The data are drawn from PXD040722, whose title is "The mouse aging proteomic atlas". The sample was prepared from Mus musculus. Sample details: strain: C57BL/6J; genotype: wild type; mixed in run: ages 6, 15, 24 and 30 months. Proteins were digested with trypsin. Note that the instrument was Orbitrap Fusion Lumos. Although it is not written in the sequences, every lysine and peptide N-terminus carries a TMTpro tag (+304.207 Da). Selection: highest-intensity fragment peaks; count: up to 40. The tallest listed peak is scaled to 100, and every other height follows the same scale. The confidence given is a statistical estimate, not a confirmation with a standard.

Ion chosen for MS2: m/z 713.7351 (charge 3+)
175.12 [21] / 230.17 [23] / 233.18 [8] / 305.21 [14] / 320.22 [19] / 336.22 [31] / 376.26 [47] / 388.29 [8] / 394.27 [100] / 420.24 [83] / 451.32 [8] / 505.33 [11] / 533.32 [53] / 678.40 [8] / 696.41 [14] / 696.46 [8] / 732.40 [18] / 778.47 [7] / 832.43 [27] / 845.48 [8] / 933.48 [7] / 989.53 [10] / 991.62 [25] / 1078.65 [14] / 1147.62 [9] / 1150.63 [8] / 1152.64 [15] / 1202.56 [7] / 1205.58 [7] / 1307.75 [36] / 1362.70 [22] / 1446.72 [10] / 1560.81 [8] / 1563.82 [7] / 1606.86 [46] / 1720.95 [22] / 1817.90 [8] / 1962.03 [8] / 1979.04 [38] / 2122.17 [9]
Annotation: {"y1": 175.12, "cleaved tag": 305.21, "b1": 420.24, "a2": 505.33, "b2": 533.32, "y4-NH3": 778.47, "b5": 832.43, "b6": 933.48, "y6": 991.62, "y7": 1078.65, "y9": 1307.75, "y12": 1606.86}
Leading candidate: DIPSDTQSPVSTKR (0.99)
Modified residues: only the fixed ones
Error: +0.3 ppm
Matched intensity: 41%
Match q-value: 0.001
Protein: Myb-binding protein 1A (Mybbp1a, Q7TPV4)
Position in protein: 1157-1170
Observed mass: 2138.183 Da
Residues the ladder does not order: P3-D5, P9-K13